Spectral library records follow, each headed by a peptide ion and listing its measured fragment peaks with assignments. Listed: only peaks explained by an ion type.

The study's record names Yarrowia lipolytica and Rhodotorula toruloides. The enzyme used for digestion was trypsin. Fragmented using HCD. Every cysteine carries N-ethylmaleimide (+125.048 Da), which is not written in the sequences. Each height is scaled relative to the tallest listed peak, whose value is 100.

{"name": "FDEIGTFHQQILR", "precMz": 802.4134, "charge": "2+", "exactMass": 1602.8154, "data": [[120.080, 10, "immonium F"], [175.118, 15, "y1"], [235.107, 9, "a2"], [245.077, 5, "int(DE)"], [263.102, 30, "b2"], [288.203, 8, "y2"], [364.151, 4, "a3"], [392.145, 49, "b3"], [397.733, 5, "y6^2"], [401.288, 5, "y3"], [477.235, 6, "a4"], [505.229, 5, "b4"], [521.793, 7, "y8^2"], [529.346, 14, "y4"], [550.304, 27, "y9^2"], [597.839, 4, "y10-H2O^2"], [606.846, 30, "y10^2"], [645.289, 5, "b6-H2O"], [657.404, 25, "y5"], [662.361, 19, "y11-H2O^2"], [671.367, 38, "y11^2"], [728.879, 15, "y12^2"], [793.413, 42, "precursor-H2O^2"], [794.461, 43, "y6"], [941.530, 37, "y7"], [947.420, 6, "b8"], [1042.575, 23, "y8"], [1075.485, 6, "b9"], [1081.584, 5, "y9-H2O"], [1082.574, 5, "y9-NH3"], [1099.598, 100, "y9"], [1203.535, 6, "b10"], [1212.678, 14, "y10"], [1316.628, 6, "b11"], [1341.724, 7, "y11"], [1429.704, 7, "b12"]]}
Confidence: confident, 99%

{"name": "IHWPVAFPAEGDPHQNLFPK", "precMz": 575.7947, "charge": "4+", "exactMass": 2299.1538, "data": [[110.071, 4, "immonium H"], [120.080, 63, "immonium F"], [129.102, 5, "y1-H2O"], [141.101, 7, "int(PA-CO)"], [159.091, 5, "immonium W"], [169.096, 9, "int(PA)"], [226.154, 6, "y2-H2O"], [235.118, 8, "int(PH)"], [244.165, 32, "y2"], [251.150, 11, "b2"], [298.139, 7, "int(PAE)"], [324.144, 6, "int(HW)"], [391.231, 6, "y3"], [437.229, 30, "b3"], [442.244, 7, "y7^2"], [470.188, 50, "int(PAEGD)"], [483.909, 15, "y13^3"], [490.769, 100, "y8^2"], [633.349, 9, "b5"], [641.316, 10, "y11^2"], [676.390, 5, "a6"], [676.832, 21, "y12^2"], [704.387, 52, "b6"], [725.359, 98, "y13^2"], [737.374, 9, "int(PHQNLF)"], [746.416, 10, "y6"], [798.901, 4, "y14^2"], [823.462, 6, "a7"], [851.453, 29, "b7"], [980.528, 25, "y8"]]}
Confidence: confident, 99%